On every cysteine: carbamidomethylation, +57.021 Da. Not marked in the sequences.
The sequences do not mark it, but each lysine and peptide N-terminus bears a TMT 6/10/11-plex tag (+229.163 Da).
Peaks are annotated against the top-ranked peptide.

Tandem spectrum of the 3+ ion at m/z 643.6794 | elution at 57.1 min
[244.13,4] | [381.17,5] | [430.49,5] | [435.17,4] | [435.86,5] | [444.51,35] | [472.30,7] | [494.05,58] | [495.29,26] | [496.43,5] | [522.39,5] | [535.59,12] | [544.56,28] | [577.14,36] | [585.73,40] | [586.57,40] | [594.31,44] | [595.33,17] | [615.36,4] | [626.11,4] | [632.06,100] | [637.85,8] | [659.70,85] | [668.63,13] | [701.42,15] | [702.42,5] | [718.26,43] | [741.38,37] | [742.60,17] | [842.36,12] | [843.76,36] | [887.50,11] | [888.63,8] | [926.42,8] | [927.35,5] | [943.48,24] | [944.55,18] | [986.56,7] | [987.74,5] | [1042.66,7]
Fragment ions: 244.13 is y2+, 381.17 is y3+, 594.31 is y5+, 741.38 is y6+, 842.36 is y7+, 943.48 is y8+, 472.30 is y8++, 1042.66 is y9+, 701.42 is b4+, 887.50 is b5+, 986.56 is b6+, 544.56 is b7++, 668.63 is b9++, 718.26 is b10++, 843.76 is b12++, 926.42 is y8-NH3+, 535.59 is b7-H2O++, 637.85 is precursor-H2O+++, 595.33 is y5+ 13C, 702.42 is b4+ 13C, 888.63 is b5+ 13C, 927.35 is y8-NH3+ 13C, 944.55 is y8+ 13C, 987.74 is b6+ 13C
Proposed sequence: IPNFWVTTFVNHPQ (0.99)
Modifications: only the fixed ones | Formula: C90[13C]4H134N21[15N]O22 | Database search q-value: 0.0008 | Source protein: Protein SET (SET, Q01105) | Taxon: Homo sapiens | Measured neutral mass: 1928.016 Da | Peptide ends: one end was not made by the enzyme | Order taken from the database: I1-F4, P13-Q14

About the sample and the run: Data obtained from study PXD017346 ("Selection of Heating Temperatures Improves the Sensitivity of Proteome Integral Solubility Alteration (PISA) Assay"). Species of origin: Homo sapiens. Protease: trypsin. Data were collected with CID fragmentation on Orbitrap Fusion. MS2 resolution: low (0.5 m/z tolerance).